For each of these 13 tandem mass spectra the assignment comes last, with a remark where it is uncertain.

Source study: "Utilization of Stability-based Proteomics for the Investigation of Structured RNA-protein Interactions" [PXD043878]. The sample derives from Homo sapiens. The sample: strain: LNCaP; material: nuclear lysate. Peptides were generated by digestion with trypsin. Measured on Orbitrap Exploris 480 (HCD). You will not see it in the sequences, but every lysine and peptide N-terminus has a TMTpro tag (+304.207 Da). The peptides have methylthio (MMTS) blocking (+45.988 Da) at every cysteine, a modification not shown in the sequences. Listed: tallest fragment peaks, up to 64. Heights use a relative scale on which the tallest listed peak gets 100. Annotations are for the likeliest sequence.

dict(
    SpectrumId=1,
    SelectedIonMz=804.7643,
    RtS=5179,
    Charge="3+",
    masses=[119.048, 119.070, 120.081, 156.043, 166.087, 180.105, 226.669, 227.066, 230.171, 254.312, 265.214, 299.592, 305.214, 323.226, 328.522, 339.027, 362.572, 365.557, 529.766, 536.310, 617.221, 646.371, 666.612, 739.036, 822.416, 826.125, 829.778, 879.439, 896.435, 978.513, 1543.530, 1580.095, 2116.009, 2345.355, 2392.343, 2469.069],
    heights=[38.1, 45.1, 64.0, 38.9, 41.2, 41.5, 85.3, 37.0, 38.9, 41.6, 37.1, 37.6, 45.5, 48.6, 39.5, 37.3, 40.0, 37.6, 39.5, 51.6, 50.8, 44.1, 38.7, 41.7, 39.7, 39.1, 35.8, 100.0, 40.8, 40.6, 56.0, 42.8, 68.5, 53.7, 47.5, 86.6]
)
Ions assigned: 166.09 y1 | 822.42 b5 | 879.44 b6 | 978.51 b7 | 120.08 imm F | 305.21 intact tag
Best match: TTAEDGVPAPPLLDPIVQQF, 0.60
Neutral mass: 2411.271 Da

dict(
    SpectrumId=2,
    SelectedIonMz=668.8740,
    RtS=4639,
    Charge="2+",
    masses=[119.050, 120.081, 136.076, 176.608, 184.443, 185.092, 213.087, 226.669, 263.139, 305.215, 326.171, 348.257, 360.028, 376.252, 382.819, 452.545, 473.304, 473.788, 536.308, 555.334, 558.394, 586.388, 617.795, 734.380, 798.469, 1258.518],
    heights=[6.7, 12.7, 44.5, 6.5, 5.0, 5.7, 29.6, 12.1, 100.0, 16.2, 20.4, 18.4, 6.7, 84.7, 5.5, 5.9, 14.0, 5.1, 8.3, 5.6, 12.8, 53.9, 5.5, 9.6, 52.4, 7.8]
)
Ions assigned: 263.14 y2 | 376.25 b1 | 473.30 b2 | 586.39 b3 | 798.47 b5 | 348.26 a1 | 558.39 a3 | 185.09 internal PD-CO | 213.09 internal PD | 326.17 internal LPD | 536.31 internal PLPDL | 120.08 imm F | 136.08 imm Y | 305.22 intact tag
Best match: APLPDLYPF, 0.98
Mods: only the fixed ones; Explained intensity: 85%; Taxon: Homo sapiens; Neutral mass: 1335.733 Da

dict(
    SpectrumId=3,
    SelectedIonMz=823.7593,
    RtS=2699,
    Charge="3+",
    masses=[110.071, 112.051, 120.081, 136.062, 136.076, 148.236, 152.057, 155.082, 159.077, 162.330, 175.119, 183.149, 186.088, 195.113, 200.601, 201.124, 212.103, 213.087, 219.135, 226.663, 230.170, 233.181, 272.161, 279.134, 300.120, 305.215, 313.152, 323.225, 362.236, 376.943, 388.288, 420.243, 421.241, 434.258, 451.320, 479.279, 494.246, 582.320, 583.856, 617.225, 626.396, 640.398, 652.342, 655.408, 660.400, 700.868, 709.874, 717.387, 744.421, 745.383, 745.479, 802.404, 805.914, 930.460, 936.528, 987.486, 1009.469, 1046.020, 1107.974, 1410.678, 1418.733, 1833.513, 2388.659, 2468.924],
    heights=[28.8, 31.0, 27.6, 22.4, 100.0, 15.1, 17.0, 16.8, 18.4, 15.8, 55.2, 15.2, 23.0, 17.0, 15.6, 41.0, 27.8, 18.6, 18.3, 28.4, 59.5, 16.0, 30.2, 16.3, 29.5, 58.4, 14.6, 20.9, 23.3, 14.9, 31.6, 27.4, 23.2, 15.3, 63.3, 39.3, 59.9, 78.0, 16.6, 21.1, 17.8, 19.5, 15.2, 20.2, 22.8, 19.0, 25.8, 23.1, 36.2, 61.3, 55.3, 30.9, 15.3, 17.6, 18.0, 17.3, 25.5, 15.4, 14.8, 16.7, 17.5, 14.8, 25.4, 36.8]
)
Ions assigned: 219.14 y2 | 362.24 b1 | 582.32 b3 | 745.38 b4 | 802.40 b5 | 930.46 b6 | 987.49 b7 | 201.12 y2-H2O | 1046.02 y18-NH3(2+) | 717.39 a4 | 186.09 internal GAG | 272.16 internal GTL | 136.08 imm Y | 305.22 intact tag
Best match: GYGYGQGAGTLSTDKGESL, 0.90
Mods: only the fixed ones; Explained intensity: 30%; Taxon: Homo sapiens; Neutral mass: 2468.256 Da

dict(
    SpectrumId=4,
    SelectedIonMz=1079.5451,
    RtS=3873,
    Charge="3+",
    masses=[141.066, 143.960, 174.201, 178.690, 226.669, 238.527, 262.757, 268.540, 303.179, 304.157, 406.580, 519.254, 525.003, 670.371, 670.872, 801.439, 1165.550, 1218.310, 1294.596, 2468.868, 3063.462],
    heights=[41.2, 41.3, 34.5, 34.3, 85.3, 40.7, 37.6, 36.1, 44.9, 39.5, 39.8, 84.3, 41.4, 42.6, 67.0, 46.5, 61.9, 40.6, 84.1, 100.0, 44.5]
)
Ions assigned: 303.18 y2 | 519.25 y4 | 1165.55 y10 | 1294.60 y11 | 670.37 b7(2+) | 801.44 b9(2+) | 670.87 b7(2+) M+1
Best match: CLGKPADVYLIDEPSAYLDSEQR, 0.90
Mods: only the fixed ones; Explained intensity: 40%; Taxon: Homo sapiens; Neutral mass: 3235.613 Da

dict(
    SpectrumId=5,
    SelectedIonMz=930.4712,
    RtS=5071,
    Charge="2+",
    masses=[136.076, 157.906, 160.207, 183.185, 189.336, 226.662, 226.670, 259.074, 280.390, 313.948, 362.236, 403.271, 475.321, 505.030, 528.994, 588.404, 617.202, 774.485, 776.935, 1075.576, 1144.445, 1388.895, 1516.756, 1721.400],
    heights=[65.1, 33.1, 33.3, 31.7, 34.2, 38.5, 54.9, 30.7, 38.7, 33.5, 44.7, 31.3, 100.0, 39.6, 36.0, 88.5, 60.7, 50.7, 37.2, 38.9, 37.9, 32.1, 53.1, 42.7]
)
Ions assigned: 362.24 b1 | 475.32 b2 | 588.40 b3 | 774.49 b4 | 1075.58 b7 | 136.08 imm Y
Best match: GIIWGEDTLM(+15.99)EYL, 0.65
Neutral mass: 1858.928 Da

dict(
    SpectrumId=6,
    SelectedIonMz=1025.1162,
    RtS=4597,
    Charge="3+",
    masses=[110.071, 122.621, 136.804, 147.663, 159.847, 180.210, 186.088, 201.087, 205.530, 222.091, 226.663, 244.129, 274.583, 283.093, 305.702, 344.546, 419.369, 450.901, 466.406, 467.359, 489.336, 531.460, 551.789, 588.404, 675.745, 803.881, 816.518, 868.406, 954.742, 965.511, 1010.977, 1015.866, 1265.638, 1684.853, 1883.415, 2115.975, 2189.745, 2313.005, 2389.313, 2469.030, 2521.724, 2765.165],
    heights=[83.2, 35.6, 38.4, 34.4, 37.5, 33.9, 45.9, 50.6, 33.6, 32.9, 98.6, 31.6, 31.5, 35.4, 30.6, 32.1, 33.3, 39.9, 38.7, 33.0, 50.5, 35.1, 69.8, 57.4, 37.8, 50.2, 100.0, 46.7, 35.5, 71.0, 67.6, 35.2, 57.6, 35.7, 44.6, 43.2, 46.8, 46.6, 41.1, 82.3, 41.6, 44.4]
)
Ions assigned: 489.34 b2 | 588.40 b3 | 816.52 b5 | 965.51 b6 | 551.79 b7(2+) | 1265.64 b8 | 803.88 b11(2+) | 868.41 b12(2+) | 110.07 imm H
Best match: ALVLDCHYPEDEVGQEDEAESDIF, 0.90
Mods: only the fixed ones; Explained intensity: 30%; Taxon: Homo sapiens; Neutral mass: 3072.327 Da

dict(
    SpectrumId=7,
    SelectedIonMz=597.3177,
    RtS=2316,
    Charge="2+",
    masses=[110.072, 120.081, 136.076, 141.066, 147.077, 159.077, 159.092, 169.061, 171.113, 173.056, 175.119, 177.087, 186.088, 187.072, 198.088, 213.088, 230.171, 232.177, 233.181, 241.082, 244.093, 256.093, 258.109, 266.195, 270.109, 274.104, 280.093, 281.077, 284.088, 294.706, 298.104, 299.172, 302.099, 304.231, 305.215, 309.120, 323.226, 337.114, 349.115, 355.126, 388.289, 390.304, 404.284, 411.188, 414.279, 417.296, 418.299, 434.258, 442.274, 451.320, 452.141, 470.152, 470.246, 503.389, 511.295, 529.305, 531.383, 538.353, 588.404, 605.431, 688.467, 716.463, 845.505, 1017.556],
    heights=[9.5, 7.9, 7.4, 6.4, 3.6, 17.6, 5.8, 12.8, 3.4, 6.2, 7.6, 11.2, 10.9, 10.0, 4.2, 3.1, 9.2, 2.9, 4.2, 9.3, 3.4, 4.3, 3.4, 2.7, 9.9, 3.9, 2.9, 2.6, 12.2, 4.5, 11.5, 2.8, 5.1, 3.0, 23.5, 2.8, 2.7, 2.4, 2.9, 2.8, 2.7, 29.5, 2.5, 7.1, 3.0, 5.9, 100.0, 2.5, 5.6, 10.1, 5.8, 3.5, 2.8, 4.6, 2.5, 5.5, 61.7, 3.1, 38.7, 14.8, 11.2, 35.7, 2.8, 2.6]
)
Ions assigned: 177.09 y2 | 418.30 b1 | 531.38 b2 | 588.40 b3 | 716.46 b4 | 845.51 b5 | 1017.56 b7 | 159.08 y2-H2O | 274.10 y3-H2O | 390.30 a1 | 503.39 a2 | 688.47 a4 | 169.06 internal EG-H2O | 171.11 internal LG | 173.06 internal GD | 186.09 internal GQ | 187.07 internal EG | 244.09 internal GDA | 258.11 internal QE | 284.09 internal EGD-H2O | 299.17 internal LGQ | 302.10 internal EGD | 305.22 intact tag
Best match: ILGQEGDAS, 0.98
Mods: only the fixed ones; Explained intensity: 66%; Taxon: Homo sapiens; Neutral mass: 1192.621 Da

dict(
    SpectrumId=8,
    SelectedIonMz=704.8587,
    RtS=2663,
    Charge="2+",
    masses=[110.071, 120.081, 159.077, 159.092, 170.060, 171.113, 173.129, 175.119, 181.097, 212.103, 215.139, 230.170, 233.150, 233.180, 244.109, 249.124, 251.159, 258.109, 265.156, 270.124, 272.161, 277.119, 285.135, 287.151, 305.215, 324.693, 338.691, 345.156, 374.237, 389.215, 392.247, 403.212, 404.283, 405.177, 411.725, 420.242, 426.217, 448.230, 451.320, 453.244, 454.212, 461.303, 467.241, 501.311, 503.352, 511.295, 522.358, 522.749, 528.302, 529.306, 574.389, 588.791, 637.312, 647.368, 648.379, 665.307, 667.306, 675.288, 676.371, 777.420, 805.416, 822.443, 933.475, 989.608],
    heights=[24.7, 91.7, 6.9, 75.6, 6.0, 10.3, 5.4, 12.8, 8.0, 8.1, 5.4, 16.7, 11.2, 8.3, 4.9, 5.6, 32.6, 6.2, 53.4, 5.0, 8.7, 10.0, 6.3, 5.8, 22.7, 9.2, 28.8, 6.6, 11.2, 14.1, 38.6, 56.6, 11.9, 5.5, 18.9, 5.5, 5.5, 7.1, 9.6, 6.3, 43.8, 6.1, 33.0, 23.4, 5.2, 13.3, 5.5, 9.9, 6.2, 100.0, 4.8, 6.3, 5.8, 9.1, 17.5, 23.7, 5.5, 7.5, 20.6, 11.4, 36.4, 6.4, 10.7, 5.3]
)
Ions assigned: 233.15 y2 | 392.25 b1 | 529.31 b2 | 676.37 b3 | 805.42 b4 | 403.21 b4(2+) | 933.48 b5 | 467.24 b5(2+) | 588.79 b7(2+) | 215.14 y2-H2O | 272.16 y3-H2O | 511.30 b2-H2O | 501.31 a2 | 648.38 a3 | 777.42 a4 | 159.08 internal GT | 244.11 internal WG | 249.12 internal FE-CO | 258.11 internal EQ | 277.12 internal FE | 285.14 internal HF | 345.16 internal WGT | 405.18 internal FEQ | 110.07 imm H | 120.08 imm F | 159.09 imm W | 305.22 intact tag
Best match: SHFEQWGTL, 0.98
Mods: only the fixed ones; Explained intensity: 60%; Neutral mass: 1407.703 Da

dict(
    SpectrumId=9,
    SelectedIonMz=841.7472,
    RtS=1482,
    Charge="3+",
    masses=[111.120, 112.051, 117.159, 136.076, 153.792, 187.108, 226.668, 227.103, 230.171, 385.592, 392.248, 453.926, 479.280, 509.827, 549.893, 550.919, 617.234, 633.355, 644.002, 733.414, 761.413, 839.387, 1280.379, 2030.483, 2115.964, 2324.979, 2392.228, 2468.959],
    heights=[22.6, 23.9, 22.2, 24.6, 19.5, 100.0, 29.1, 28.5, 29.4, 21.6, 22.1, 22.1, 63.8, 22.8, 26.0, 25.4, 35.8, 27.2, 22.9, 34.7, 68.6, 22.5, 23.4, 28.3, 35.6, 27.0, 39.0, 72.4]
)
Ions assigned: 187.11 y2 | 392.25 b1 | 479.28 b2 | 633.36 b4 | 761.41 b5 | 733.41 a5
Best match: SSPGQPEAGPEGAQERPSQAAPA, 0.60
Neutral mass: 2522.220 Da

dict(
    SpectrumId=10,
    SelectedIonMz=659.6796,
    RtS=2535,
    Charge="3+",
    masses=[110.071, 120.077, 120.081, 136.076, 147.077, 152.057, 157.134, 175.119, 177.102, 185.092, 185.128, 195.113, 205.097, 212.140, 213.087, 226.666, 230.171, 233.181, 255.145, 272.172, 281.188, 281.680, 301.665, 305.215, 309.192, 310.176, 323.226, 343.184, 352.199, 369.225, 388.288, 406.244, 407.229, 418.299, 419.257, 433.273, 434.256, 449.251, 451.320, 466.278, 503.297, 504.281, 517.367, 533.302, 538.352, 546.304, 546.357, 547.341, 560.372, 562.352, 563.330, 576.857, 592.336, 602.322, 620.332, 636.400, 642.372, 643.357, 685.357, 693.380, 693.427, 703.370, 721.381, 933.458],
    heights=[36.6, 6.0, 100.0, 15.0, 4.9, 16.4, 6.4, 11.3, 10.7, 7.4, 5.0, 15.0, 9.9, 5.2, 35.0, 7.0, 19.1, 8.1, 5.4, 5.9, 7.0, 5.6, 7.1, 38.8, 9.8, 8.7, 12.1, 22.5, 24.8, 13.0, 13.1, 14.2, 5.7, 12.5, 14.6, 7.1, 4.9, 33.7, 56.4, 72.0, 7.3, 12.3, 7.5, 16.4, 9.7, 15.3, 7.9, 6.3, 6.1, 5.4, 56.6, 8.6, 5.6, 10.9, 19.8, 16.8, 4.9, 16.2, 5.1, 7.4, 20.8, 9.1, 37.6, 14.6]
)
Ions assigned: 451.32 y1 | 636.40 y3 | 693.43 y4 | 419.26 b1 | 533.30 b2 | 620.33 b3 | 721.38 b4 | 933.46 b6 | 562.35 y2-NH3 | 281.68 y2-NH3(2+) | 602.32 b3-H2O | 703.37 b4-H2O | 592.34 a3 | 693.38 a4 | 120.08 imm F | 305.22 intact tag
Best match: NNSTPDFGFGGQK, 0.99
Mods: only the fixed ones; Explained intensity: 36%; Taxon: Homo sapiens; Neutral mass: 1976.017 Da

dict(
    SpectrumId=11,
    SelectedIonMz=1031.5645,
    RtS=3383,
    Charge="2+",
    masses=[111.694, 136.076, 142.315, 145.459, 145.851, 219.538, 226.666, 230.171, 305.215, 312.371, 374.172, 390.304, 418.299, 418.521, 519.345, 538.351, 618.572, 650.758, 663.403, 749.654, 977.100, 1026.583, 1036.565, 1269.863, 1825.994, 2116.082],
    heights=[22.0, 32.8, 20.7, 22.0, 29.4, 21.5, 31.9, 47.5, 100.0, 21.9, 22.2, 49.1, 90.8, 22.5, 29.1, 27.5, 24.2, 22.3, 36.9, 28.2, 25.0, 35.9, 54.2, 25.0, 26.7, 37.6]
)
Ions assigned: 538.35 y2 | 1026.58 y6 | 418.30 b1 | 519.35 b2 | 663.40 b4 | 1036.57 b7 | 390.30 a1 | 374.17 internal PFE | 136.08 imm Y | 305.22 intact tag
Best match: ITSGPFEPDLYKS, 0.90
Mods: only the fixed ones; Explained intensity: 53%; Taxon: Homo sapiens; Neutral mass: 2061.114 Da

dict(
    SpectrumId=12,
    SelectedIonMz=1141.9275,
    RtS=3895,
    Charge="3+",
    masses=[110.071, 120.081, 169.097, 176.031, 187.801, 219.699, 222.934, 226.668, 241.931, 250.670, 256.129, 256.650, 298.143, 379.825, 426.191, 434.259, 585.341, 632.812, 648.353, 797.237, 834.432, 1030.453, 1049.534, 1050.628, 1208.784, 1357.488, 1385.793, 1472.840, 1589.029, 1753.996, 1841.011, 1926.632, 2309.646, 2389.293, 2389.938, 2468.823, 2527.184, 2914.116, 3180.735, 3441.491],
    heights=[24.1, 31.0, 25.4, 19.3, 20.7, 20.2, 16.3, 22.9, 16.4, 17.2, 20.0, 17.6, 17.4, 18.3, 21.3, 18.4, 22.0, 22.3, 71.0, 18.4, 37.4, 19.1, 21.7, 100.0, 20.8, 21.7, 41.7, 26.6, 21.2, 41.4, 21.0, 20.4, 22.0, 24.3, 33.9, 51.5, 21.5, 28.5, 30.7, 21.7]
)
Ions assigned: 1050.63 y10 | 1385.79 y13 | 1472.84 y14 | 1754.00 y17 | 1841.01 y18 | 434.26 b1 | 648.35 b3 | 834.43 b4 | 1049.53 b6 | 585.34 y11-H2O(2+) | 169.10 internal PA | 256.13 internal SPA | 110.07 imm H | 120.08 imm F
Best match: EVDWSQNTATFSPAISPTHPGEGLVLRPL, 0.90
Mods: only the fixed ones; Explained intensity: 46%; Taxon: Homo sapiens; Neutral mass: 3422.761 Da

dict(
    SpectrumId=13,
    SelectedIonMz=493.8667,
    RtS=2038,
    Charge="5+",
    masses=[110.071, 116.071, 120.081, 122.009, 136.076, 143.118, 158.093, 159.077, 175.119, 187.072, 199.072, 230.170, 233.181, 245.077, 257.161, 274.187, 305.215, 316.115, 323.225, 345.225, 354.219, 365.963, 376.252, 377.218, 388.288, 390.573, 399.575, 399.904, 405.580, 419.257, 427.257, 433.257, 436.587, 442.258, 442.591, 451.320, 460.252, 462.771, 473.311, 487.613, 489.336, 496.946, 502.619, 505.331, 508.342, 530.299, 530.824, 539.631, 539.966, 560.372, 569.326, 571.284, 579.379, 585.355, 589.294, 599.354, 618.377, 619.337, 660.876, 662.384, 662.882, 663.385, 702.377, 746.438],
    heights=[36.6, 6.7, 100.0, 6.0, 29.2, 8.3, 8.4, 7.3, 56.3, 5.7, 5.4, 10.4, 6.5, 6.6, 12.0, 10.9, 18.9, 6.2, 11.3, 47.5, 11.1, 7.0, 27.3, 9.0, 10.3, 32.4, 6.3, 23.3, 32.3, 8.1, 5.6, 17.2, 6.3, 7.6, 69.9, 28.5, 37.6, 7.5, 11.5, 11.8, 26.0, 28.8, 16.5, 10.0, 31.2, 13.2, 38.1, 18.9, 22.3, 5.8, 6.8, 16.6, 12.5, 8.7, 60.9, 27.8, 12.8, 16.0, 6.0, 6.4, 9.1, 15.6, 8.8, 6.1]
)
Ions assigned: 175.12 y1 | 274.19 y2 | 345.23 y3 | 460.25 y4 | 589.29 y5 | 702.38 y6 | 376.25 b1 | 257.16 b2(2+) | 473.31 b3(2+) | 530.82 b4(2+) | 354.22 b4(3+) | 599.35 b5(2+) | 399.90 b5(3+) | 663.39 b6(2+) | 442.59 b6(3+) | 496.95 b7(3+) | 539.63 b8(3+) | 158.09 y1-NH3 | 571.28 y5-H2O | 159.08 internal DA-CO | 187.07 internal DA | 245.08 internal ED | 316.12 internal EDA | 110.07 imm H | 120.08 imm F | 136.08 imm Y | 305.22 intact tag | 539.97 b8(3+) M+1
Best match: AHKDHQYQFLEDAVR, 0.99
Mods: only the fixed ones; Explained intensity: 64%; Taxon: Homo sapiens; Neutral mass: 2464.297 Da